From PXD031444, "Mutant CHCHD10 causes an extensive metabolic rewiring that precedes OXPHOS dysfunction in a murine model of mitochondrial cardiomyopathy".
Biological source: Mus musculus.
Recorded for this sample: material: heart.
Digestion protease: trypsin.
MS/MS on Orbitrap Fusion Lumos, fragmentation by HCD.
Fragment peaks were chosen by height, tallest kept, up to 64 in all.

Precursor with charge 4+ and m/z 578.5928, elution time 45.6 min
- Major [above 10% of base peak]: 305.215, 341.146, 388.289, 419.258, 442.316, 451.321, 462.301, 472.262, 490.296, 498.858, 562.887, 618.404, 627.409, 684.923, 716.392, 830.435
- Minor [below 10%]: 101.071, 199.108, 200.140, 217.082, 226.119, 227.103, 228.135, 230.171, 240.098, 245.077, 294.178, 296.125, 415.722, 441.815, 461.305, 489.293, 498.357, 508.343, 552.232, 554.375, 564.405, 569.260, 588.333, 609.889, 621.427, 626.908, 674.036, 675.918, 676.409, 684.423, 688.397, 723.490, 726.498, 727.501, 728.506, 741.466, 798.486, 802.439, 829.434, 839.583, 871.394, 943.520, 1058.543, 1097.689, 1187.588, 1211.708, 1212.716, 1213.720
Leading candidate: (tmtpro)-NAPENLDEQIK(tmtpro)K(tmtpro) - 0.99
PTMs: a TMTpro tag on the N-terminus, a TMTpro tag on K11 and a TMTpro tag on K12
Calculated monoisotopic mass: 2310.3365 Da
Share of listed intensity explained: 77%
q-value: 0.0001
Protein: Complex I assembly factor ACAD9, mitochondrial (Acad9, Q8JZN5)
Residues: 593-604
Neutral mass: 2310.342 Da
Peaks accounted for: 101.07 Q immonium, 199.11 internal-PE-CO, 200.14 internal-NL-CO, 217.08 internal-DE-CO, 227.10 internal-PE, 228.14 internal-NL, 245.08 internal-DE, 305.22 whole tag, 341.15 internal-PEN, 419.26 b1, 442.32 y2^2, 451.32 y1, 462.30 a2, 490.30 b2, 498.86 y3^2, 554.38 y4-NH3^2, 562.89 y4^2, 569.26 internal-PENLD, 618.40 y5-H2O^2, 627.41 y5^2, 675.92 y6-H2O^2, 676.41 y6-NH3^2, 684.92 y6^2, 688.40 a4, 716.39 b4, 741.47 y7^2, 798.49 y8^2, 802.44 a5, 830.44 b5, 943.52 b6, 1058.54 b7, 1187.59 b8